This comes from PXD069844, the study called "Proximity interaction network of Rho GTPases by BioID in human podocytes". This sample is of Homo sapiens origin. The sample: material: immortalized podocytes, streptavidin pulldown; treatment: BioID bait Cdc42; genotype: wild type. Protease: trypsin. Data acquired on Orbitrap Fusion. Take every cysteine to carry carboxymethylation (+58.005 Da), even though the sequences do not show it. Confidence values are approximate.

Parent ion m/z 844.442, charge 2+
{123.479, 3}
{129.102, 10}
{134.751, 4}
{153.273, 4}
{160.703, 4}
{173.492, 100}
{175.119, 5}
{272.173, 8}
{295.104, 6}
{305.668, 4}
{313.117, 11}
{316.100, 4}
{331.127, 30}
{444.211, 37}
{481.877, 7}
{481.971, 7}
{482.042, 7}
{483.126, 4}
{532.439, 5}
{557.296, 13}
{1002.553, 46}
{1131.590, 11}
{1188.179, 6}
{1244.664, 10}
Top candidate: [Formyl]-SSQLLEPAVEETTKK [35%] / other [65%]
Labelled peaks:
mz,ion
1002.55,y9
444.21,b4
331.13,b3
557.30,b5
1131.59,y10
313.12,b3-H2O
129.10,y1-H2O